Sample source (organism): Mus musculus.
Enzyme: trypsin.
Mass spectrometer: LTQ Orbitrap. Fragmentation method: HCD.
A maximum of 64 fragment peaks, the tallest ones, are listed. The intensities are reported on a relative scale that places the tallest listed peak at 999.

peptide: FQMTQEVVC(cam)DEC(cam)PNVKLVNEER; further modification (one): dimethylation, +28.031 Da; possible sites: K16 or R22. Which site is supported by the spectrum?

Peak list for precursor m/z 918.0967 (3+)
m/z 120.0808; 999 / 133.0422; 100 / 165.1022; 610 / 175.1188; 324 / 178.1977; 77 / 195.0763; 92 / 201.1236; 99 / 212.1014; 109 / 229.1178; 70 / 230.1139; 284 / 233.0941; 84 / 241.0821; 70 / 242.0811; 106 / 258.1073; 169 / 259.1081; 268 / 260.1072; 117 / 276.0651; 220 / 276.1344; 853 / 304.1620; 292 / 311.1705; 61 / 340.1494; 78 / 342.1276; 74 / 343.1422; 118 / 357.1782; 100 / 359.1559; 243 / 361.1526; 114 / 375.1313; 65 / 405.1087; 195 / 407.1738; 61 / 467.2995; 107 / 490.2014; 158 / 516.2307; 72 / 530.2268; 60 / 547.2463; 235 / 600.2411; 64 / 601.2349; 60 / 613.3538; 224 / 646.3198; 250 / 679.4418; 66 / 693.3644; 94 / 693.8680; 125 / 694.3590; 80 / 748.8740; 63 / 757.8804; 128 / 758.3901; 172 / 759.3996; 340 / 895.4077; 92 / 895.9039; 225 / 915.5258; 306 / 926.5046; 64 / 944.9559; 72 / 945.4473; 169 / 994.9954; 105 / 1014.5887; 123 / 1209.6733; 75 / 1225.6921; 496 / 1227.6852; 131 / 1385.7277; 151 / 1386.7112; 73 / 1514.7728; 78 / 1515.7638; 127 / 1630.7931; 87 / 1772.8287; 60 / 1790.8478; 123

site: K16 | peptide: FQMTQEVVC(cam)DEC(cam)PNVK(me2)LVNEER. Fits K16, not R22: y1 at 175.1188, y2 at 304.1620 and y6 at 759.3996.

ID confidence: highly likely
Annotated peaks:
| m/z | ion |
|---|---|
| 120.0808 | imm. F |
| 133.0422 | imm. C(cam) |
| 175.1188 | y1 |
| 201.1236 | int. EV-CO |
| 212.1014 | int. PN |
| 229.1178 | int. EV |
| 230.1139 | int. TQ |
| 233.0941 | int. MT |
| 258.1073 | int. QE |
| 259.1081 | b2-NH3 |
| 260.1072 | int. QM |
| 276.0651 | int. C(cam)D |
| 276.1344 | b2 |
| 304.1620 | y2 |
| 311.1705 | int. PNV |
| 343.1422 | int. QMT-H2O |
| 357.1782 | int. QEV |
| 359.1559 | int. TQE |
| 361.1526 | int. QMT |
| 375.1313 | int. VC(cam)D |
| 405.1087 | int. C(cam)DE |
| 407.1738 | b3 |
| 467.2995 | int. PNVK(me2) |
| 530.2268 | y4-NH3 |
| 547.2463 | y4 |
| 613.3538 | y10++ |
| 646.3198 | y5 |
| 693.3644 | y11++ |
| 693.8680 | y11++ isotope |
| 748.8740 | y12-H2O++ |
| 757.8804 | y12++ |
| 759.3996 | y6 |
| 895.4077 | y14++ |
| 915.5258 | y7 |
| 944.9559 | y15++ |
| 945.4473 | b8-H2O |
| 1014.5887 | y8 |
| 1225.6921 | y10 |
| 1385.7277 | y11 |
| 1514.7728 | y12 |
| 1515.7638 | y12 isotope |